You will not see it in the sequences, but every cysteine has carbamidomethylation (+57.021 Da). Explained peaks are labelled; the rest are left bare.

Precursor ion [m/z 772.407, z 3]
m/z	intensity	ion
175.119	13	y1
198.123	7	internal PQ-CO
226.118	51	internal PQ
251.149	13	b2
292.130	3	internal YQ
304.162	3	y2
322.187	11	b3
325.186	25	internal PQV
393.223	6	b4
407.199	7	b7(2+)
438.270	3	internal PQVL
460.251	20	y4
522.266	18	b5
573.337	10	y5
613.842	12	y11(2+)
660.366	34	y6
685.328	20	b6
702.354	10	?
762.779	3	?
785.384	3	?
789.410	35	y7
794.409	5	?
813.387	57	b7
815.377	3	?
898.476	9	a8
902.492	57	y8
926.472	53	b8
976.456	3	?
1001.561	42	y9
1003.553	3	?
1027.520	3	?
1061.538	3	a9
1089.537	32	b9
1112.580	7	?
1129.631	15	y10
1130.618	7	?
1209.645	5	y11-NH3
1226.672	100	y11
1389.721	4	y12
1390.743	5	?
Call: IHAAEYQLYPQVLESLGVER
ID confidence: confident, 99%
Modified residues: none | Elemental formula: C105H163N27O32 | Monoisotopic mass: 2314.1957 Da | Matched intensity: 93% | Bonds covered: 17 of 19 | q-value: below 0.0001 | Protein match: Phosphoribosylglycinamide formyltransferase (purN, A0AAX1K1L7) | Protein positions: 164-183 | Precursor neutral mass: 2314.199 Da | Residues the ladder does not order: I1-H2, G17-V18

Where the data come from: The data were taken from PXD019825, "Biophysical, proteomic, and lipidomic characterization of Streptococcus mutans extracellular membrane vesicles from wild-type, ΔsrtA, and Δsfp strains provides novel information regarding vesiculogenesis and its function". Taxonomy: Streptococcus mutans serotype C. Bligh and Dyer protein extraction, trypsin/Lys-C digestion, nanoLC on C18 with a 260 min gradient, Q Exactive HF Orbitrap, label-free, data-dependent acquisition. The sample: material: cytoplasmic membrane; medium: Terleckyj defined medium; genotype: sfp deletion. Proteins were subjected to digestion with trypsin. Mass spectrometer used: Q Exactive HF.